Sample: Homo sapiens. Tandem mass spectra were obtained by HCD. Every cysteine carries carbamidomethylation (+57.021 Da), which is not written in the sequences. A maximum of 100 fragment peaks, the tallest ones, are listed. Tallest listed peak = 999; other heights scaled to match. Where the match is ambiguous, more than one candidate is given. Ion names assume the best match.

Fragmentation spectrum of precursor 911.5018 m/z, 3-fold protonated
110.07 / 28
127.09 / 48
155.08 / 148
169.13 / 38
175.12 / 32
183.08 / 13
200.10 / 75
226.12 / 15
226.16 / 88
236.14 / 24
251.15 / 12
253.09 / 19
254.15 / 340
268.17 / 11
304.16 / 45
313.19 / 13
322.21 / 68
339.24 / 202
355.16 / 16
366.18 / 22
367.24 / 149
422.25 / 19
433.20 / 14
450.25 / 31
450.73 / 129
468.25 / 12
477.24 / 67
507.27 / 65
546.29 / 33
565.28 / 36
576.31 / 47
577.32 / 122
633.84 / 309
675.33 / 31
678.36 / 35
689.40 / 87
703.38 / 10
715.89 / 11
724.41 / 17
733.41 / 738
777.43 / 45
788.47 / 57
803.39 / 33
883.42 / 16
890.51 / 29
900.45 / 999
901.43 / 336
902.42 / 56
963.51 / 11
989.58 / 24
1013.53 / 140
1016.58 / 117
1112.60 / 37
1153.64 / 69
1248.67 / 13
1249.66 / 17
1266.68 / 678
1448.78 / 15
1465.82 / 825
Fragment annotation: 175.12: y1 +R; 304.16: y2 +E; 433.20: y3 +E; 546.29: y4 +L; 675.33: y5 +E; 803.39: y6 +Q; 900.45: y7 +P; 450.73: y7^2; 1013.53: y8 +L; 507.27: y8^2; 1112.60: y9 +V; 1266.68: y11 +GP; 633.84: y11^2; 883.42: y7-NH3; 1248.67: y11-H2O; 703.38: y12-NH3^2; 254.15: int GPV; 313.19: int SKP; 355.16: int PQE; 367.24: int GPVL; 468.25: int LPQE
ID: QVFLQPPTSSKPRGPVLPQELEER
Assignment confidence: probable
PTMs: none | Calculated mass: 2731.4657 Da | Precursor error: +6.5 ppm | Species: Homo sapiens | Neutral mass: 2731.484 Da